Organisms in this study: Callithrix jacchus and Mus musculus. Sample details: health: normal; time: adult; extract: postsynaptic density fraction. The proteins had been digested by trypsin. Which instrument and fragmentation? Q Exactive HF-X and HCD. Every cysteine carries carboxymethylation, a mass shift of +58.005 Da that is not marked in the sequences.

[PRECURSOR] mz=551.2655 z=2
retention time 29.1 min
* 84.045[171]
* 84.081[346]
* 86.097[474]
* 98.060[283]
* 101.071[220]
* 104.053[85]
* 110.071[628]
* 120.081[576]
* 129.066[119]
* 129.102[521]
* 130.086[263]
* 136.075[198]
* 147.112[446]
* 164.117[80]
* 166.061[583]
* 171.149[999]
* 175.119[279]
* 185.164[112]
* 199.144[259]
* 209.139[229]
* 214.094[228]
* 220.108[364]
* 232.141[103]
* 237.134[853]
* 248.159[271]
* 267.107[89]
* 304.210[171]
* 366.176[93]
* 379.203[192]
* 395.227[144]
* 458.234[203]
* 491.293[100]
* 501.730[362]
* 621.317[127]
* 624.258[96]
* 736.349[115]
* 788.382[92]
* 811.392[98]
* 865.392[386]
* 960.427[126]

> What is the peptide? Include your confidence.
1. VHEDIEMTK | 99%

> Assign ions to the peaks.
84.05  E-H2O immonium
84.08  K-NH3 immonium
86.10  L/I immonium
104.05  M immonium
110.07  H immonium
129.10  y1-H2O
130.09  y1-NH3
147.11  y1
209.14  a2
237.13  b2
248.16  y2
267.11  internal HE
366.18  b3
379.20  y3
501.73  y8++
621.32  y5
736.35  y6
865.39  y7

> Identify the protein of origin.
Amino acid transporter (SLC1A2, F6SWJ0, Callithrix jacchus), residues 554 to 562.

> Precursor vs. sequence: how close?
-0.7 ppm, based on a calculated m/z of 551.2659.

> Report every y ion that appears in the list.
y1, y2, y3, y5, y6, y7 and y8.